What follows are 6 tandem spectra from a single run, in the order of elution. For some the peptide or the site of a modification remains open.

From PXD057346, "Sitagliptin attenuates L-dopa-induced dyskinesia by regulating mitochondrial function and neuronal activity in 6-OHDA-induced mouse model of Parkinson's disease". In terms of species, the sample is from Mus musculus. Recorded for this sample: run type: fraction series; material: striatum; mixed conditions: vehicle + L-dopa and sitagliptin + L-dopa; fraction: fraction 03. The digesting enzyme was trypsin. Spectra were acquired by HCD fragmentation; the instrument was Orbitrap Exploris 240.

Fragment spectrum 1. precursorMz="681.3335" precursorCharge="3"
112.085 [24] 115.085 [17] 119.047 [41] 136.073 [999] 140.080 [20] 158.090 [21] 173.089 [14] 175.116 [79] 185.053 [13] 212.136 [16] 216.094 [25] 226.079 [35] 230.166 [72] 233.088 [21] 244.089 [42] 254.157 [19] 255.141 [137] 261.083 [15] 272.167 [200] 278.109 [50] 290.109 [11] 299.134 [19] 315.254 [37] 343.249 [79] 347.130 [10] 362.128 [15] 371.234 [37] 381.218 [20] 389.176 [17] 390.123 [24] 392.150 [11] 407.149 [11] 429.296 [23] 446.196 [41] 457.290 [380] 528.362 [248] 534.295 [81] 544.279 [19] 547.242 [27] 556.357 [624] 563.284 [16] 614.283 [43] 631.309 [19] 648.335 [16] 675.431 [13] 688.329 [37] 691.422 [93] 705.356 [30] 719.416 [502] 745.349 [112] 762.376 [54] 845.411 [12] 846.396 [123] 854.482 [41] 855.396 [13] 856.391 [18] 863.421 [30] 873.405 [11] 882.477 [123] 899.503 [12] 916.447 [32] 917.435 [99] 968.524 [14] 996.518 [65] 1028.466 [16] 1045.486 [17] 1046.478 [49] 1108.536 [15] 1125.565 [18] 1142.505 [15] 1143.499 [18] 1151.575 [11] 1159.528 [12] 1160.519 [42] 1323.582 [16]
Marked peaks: no assignments
Suggested sequence: unknown

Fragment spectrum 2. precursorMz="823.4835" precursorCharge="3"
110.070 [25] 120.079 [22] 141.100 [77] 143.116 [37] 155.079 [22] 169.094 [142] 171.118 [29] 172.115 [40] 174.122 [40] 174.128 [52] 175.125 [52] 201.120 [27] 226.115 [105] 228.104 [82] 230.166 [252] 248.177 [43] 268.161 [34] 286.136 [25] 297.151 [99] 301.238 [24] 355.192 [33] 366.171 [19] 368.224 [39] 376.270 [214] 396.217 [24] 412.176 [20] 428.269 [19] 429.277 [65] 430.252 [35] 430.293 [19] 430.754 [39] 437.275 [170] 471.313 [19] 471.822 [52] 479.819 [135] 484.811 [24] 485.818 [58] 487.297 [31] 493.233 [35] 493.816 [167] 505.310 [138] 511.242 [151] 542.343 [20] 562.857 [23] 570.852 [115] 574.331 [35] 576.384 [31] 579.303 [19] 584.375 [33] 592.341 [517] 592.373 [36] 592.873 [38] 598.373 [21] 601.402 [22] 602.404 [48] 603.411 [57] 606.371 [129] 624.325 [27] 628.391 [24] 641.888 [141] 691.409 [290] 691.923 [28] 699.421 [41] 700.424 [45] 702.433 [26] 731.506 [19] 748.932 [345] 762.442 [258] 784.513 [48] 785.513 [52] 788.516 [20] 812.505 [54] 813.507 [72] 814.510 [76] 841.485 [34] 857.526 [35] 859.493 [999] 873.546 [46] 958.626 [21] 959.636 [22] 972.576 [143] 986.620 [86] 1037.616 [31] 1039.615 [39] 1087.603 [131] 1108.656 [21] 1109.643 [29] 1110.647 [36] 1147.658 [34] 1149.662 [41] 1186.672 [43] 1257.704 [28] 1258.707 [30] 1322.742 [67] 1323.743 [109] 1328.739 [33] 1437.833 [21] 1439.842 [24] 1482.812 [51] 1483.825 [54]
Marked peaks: no assignments
Suggested sequence: no confident match

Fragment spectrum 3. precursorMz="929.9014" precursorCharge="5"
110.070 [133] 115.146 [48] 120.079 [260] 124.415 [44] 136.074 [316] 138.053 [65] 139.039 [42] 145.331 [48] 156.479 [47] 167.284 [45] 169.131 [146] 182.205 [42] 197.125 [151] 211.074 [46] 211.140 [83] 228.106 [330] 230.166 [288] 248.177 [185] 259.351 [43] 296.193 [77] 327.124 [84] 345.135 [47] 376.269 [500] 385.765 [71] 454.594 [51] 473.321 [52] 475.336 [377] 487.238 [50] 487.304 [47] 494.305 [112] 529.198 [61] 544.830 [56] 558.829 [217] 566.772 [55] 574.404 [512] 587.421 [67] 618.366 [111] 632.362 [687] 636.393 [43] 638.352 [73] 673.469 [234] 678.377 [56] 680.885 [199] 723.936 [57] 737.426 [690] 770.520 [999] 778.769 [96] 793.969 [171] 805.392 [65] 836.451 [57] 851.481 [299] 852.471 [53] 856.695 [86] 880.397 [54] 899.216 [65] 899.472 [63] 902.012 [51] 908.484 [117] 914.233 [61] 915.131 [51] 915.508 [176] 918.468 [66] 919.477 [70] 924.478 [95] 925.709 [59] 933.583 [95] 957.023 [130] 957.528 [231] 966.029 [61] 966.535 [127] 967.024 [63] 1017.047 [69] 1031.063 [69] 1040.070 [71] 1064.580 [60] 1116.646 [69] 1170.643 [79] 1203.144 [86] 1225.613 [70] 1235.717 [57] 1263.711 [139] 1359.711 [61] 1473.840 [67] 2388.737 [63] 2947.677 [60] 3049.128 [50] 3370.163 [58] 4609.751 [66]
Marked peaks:
770.520 y5
737.426 b9++
632.362 b7++
574.404 y3
376.269 y1
475.336 y2
136.074 imm Y
851.481 b11++
230.166 whole tag
120.079 imm F
673.469 y4
957.528 b13-H2O++ isotope
558.829 b6++
680.885 b8++
915.508 b12++
793.969 b10++
197.125 int. PV
169.131 int. PV-CO
1263.711 b7
110.070 imm H
957.023 b13-H2O++
966.535 b13++ isotope
494.305 b5++
933.583 y6
1203.144 y17++
327.124 int. DQT-H2O
211.140 int. PL
296.193 int. PVV
385.765 y5++
1116.646 b6
587.421 b1
1473.840 b9
966.029 b13++
1235.717 a7
345.135 int. DQT
Suggested sequence: [TMT6plex]-K[TMT6plex]LGTEEFPLIDQTFYPN[Deamidated]HK[TMT6plex]EM[Oxidation]LSSTTYPVVVK[TMT6plex] (50%); alternatively [TMT6plex]-K[TMT6plex]LGTEEFPLIDQTFYPNHK[TMT6plex]EM[Oxidation]LSSTTYPVVVK[TMT6plex] via the M+1 peak (35%)
The 1 Da shift has two readings: isotope or deamidation.
Source protein: Synapsin-1 (Syn1, O88935)
Location: 238-269

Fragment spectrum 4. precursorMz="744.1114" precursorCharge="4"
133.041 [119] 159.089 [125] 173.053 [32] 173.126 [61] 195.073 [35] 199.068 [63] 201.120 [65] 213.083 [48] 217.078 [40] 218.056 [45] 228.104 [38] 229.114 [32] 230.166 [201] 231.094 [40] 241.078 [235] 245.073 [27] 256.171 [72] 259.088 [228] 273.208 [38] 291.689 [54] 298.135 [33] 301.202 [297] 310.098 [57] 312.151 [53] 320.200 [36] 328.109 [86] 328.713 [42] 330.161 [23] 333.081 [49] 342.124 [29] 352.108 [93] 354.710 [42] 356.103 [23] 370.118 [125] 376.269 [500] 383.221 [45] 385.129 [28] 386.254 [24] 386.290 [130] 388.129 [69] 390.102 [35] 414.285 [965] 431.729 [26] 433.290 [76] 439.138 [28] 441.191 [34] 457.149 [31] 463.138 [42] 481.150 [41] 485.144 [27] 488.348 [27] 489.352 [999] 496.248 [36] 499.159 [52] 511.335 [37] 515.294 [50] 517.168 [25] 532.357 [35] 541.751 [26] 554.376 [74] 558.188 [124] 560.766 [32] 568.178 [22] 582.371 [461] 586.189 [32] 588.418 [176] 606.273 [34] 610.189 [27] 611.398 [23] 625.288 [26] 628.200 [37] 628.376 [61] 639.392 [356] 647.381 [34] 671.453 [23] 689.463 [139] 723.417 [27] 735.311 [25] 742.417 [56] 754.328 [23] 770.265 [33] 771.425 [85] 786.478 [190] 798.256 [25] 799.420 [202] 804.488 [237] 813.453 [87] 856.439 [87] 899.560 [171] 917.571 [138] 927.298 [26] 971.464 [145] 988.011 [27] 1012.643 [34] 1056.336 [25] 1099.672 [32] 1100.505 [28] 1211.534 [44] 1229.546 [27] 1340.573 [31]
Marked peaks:
489.352 y2
414.285 b2
376.269 y1
582.371 b4
639.392 b5
301.202 b1
804.488 y5
241.078 int. EE[Dehydrated]
259.088 int. EE
799.420 b6
230.166 whole tag
786.478 y5-H2O
588.418 y3
899.560 y6-H2O
971.464 b8
689.463 y4
917.571 y6
386.290 a2
370.118 int. EE[Dehydrated]E
558.188 int. PAGC[Carbamidomethyl]GD
133.041 imm C(cam)
352.108 int. EE[Dehydrated]E-H2O
856.439 b7
771.425 a6
554.376 a4
388.129 int. EEE
201.120 int. SI
199.068 int. ES-H2O
173.126 int. SI-CO
312.151 int. ESI-H2O
499.159 int. EE[Dehydrated]EE
333.081 int. C[Carbamidomethyl]GD
213.083 int. EE[Dehydrated]-CO
218.056 int. GC[Carbamidomethyl]
1211.534 b10
217.078 int. ES
231.094 int. EE-CO
273.208 a1
511.335 b3
390.102 int. GC[Carbamidomethyl]GD
1012.643 y7-H2O
229.114 int. LD
173.053 int. GD
1099.672 y8-H2O
1340.573 b11
1100.505 b9
245.073 int. DE
485.144 int. DEE[Dehydrated]E
517.168 int. EEEE
611.398 a5
671.453 y4-H2O
330.161 int. ESI
356.103 int. DEE[Dehydrated]
Suggested sequence: [TMT6plex]-AIPAGC[Carbamidomethyl]GDEE[Dehydrated]EEEEESILDTVLK[TMT6plex] (40%); alternatively [TMT6plex]-AIPAGC[Carbamidomethyl]GDE[Dehydrated]EEEEEESILDTVLK[TMT6plex] (20%); alternatively [TMT6plex]-AIPAGC[Carbamidomethyl]GDEEE[Dehydrated]EEEESILDTVLK[TMT6plex] (10%); alternatively [TMT6plex]-AIPAGC[Carbamidomethyl]GDEEEEEEES[Dehydrated]ILDTVLK[TMT6plex] (10%)
Positional isomers that this scan does not fully resolve.

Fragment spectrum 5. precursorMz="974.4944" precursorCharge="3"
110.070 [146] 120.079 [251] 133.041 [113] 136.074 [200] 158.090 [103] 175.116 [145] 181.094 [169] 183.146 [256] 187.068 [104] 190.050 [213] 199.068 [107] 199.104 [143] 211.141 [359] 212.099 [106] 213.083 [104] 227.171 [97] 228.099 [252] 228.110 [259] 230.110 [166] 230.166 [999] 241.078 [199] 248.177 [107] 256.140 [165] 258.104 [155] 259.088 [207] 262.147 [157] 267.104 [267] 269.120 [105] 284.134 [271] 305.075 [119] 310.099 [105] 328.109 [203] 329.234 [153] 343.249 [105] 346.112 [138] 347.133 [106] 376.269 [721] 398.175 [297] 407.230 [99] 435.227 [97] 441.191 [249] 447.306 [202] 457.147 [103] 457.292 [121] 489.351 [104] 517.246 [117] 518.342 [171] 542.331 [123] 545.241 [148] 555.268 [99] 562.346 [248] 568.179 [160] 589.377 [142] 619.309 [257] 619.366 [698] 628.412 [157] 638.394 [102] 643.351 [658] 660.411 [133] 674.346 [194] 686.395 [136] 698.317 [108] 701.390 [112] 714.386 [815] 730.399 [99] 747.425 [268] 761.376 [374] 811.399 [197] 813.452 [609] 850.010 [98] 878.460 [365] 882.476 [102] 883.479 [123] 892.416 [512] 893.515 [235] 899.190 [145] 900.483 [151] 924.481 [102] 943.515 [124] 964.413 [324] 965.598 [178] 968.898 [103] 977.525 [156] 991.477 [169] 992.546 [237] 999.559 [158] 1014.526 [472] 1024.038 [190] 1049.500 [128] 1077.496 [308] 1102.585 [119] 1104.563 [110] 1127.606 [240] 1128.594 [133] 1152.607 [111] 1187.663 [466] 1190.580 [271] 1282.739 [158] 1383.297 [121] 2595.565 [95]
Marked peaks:
230.166 whole tag
376.269 y1
619.366 y3
1187.663 y8
878.460 y5
964.413 b9
1077.496 b10
398.175 int. PWN
1190.580 b11
747.425 y4
267.104 b2
619.309 b6
120.079 imm F
562.346 y2
977.525 y6
545.241 int. PWNF
110.070 imm H
346.112 int. C[Carbamidomethyl]GQ
1049.500 a10
133.041 imm C(cam)
730.399 y4-NH3
Suggested sequence: HEPVGVC[Carbamidomethyl]GQIIPWNFPLVMQGWK[TMT6plex] (99%)
Precursor error: -16.1 ppm
Intensity explained: 31%
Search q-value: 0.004
Source protein: Aldehyde dehydrogenase X, mitochondrial (Aldh1b1, Q9CZS1)
Location: 175-197

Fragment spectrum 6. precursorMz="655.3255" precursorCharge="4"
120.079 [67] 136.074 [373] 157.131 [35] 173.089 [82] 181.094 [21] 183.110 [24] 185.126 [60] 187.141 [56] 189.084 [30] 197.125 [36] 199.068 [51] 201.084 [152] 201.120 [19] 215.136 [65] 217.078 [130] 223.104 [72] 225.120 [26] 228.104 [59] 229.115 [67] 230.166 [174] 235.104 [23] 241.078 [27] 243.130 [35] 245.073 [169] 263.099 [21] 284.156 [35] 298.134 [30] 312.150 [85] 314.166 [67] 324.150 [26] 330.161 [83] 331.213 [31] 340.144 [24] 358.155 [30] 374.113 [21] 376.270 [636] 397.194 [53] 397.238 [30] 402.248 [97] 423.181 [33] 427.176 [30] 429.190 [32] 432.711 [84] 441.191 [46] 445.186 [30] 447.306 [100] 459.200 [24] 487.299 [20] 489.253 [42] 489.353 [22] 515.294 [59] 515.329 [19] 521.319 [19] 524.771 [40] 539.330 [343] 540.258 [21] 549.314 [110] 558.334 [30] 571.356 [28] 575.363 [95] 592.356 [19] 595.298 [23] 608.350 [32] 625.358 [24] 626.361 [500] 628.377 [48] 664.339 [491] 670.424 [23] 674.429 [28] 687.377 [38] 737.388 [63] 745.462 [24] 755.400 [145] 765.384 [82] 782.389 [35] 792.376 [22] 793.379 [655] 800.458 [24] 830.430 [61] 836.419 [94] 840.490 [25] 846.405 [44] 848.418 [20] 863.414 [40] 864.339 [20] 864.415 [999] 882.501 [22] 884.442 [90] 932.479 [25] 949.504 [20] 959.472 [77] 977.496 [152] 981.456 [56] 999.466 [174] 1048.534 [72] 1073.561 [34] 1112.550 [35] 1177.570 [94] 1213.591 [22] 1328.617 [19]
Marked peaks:
864.415 b6
793.379 b5
376.270 y1
626.361 y3
664.339 b4
136.074 imm Y
539.330 y2
230.166 whole tag
999.466 y6
245.073 int. DE
201.084 int. EA
977.496 b7
755.400 y4
217.078 int. DT
549.314 b3
402.248 b2
1177.570 b9
836.419 a6
884.442 y5
312.150 int. LDT-H2O
330.161 int. LDT
173.089 int. EA-CO
765.384 a5
1048.534 b8
314.166 int. EAI
120.079 imm F
229.115 int. LD
215.136 int. TL
737.388 y4-H2O
185.126 int. AI
187.141 int. TL-CO
981.456 y6-H2O
199.068 int. DT-H2O
846.405 b6-H2O
197.125 int. TL-H2O
243.130 int. EL
1112.550 y7
157.131 int. AI-CO
429.190 int. DEAI
608.350 y3-H2O
331.213 b1
445.186 int. DTLN[Deamidated]
358.155 int. ELD
189.084 int. DT-CO
225.120 int. EL-H2O
459.200 int. ELDT
340.144 int. ELD-H2O
235.104 int. FD-CO
1213.591 y8
374.113 int. N[Deamidated]EE
263.099 int. FD
949.504 a7
521.319 a3
201.120 int. LD-CO
1328.617 y9
Suggested sequence: [TMT6plex]-TAFDEAIAELDTLN[Deamidated]EESYK[TMT6plex] (99%)
Precursor error: -12.3 ppm
Intensity explained: 81%
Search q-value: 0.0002
Source protein: 14-3-3 protein beta/alpha (Ywhab, Q9CQV8)
Location: 196-214